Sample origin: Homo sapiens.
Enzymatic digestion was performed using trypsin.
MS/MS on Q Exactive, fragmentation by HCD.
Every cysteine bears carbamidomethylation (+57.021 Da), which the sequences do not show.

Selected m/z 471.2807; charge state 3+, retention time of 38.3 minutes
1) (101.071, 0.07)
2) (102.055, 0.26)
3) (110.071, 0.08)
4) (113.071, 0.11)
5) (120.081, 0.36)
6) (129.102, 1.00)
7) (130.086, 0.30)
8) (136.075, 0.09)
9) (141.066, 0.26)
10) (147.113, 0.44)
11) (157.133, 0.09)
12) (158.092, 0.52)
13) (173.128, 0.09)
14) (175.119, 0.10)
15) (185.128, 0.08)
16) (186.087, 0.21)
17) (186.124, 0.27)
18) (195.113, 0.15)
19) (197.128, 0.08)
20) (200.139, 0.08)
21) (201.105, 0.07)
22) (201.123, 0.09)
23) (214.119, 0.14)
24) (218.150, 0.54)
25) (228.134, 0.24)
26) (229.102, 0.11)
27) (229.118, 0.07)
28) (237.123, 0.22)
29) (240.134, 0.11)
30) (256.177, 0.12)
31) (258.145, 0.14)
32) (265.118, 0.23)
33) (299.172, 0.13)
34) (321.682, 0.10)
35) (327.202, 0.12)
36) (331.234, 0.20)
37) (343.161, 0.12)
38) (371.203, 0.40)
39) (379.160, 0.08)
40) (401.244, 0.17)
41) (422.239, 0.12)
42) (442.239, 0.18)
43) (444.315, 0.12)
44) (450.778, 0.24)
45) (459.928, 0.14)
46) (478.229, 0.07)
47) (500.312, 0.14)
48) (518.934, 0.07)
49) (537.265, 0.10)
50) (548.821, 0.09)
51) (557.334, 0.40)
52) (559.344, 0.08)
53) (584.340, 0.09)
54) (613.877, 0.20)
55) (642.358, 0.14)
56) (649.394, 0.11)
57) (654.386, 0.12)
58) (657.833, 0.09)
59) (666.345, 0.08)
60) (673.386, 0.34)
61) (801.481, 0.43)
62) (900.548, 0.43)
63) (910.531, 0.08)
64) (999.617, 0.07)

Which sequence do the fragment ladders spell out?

The neutral mass calculated from the precursor m/z 471.2807 and charge 3+ is 1410.820 Da.

y series, reading in from the C-terminus, initial value water plus a proton (19.018):
y1 147.113: +128.095 = K
y2 218.150: +71.037 = A
y3 331.234: +113.084 = L/I
y4 444.315: +113.081 = L/I
y5 559.344: +115.029 = D
y6 673.386: +114.042 = N
y7 801.481: +128.095 = K
y8 900.548: +99.067 = V
y9 999.617: +99.069 = V
What is left from the last y ion to MH+: 412.21 = a gap, left open

Start at 1.007 (a proton) and follow the b series from the N-terminus:
b2 186.087: +185.080 = a gap, perhaps A + N, or G + Q
b3 299.172: +113.085 = L/I

Given the precursor mass, the b ion at 299.172 and the y ion at 999.617 break bonds that are 114.05 apart: N

Partial sequence: {185.080}LNVVKNDLLAK. L is written for L/I.

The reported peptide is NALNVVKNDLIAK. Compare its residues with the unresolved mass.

NA weighs 185.080, for the gap of 185.080.
The peptide's calculated mass is 1410.819 Da.

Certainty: almost certain, 99%
Marked peaks: {"147.11": "y1 +K", "218.15": "y2 +A", "331.23": "y3 +I", "444.32": "y4 +L", "559.34": "y5 +D", "673.39": "y6 +N", "801.48": "y7 +K", "401.24": "y7^2+", "900.55": "y8 +V", "450.78": "y8^2+", "999.62": "y9 +V", "500.31": "y9^2+", "557.33": "y10^2+ +N", "613.88": "y11^2+ +L", "649.39": "y12^2+ +A", "186.09": "b2 +NA", "299.17": "b3 +L", "129.10": "y1-H2O", "130.09": "y1-NH3", "200.14": "y2-H2O", "201.12": "y2-NH3", "548.82": "y10-NH3^2+", "158.09": "a2", "157.13": "AL-CO internal", "185.13": "AL internal", "186.12": "NV-CO internal", "214.12": "NV internal", "228.13": "LN internal", "229.12": "DL internal", "327.20": "LNV internal", "343.16": "NDL internal"}